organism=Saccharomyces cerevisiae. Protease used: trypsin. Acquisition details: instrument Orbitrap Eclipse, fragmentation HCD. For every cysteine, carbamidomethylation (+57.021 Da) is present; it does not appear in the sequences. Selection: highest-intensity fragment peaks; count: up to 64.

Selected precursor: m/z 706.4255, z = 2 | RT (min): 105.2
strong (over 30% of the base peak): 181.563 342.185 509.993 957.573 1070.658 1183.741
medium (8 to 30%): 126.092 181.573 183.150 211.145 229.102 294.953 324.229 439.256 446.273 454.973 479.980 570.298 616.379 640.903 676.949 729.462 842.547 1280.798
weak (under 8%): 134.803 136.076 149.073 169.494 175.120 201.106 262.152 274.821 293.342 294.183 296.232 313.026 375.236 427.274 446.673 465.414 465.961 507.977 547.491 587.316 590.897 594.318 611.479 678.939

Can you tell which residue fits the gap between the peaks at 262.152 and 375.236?
A residue mass of 113.084, that of leucine or isoleucine (L/I), matches the observed gap of 113.084.

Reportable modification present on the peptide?
Yes, specifically acetylation on K8.

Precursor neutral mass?
Using (m/z − 1.00728) × 2, the mass is 1410.836 Da.

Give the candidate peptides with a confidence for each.
MPLLDIIK[+42.0106]ALSR, 0.99

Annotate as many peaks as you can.
175.120 (y1) | 262.152 (y2) | 375.236 (y3) | 446.273 (y4) | 616.379 (y5) | 729.462 (y6) | 842.547 (y7) | 957.573 (y8) | 1070.658 (y9) | 1183.741 (y10) | 1280.798 (y11) | 640.903 (y11²⁺) | 229.102 (b2) | 342.185 (b3) | 570.298 (b5) | 201.106 (a2) | 183.150 (int PL-CO) | 211.145 (int PL) | 324.229 (int PLL) | 439.256 (int PLLD) | 126.092 (K(ac)-NH3 immonium)

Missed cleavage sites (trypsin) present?
None.

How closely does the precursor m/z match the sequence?
The calculated m/z comes out at 706.4207, for an error of +6.8 ppm.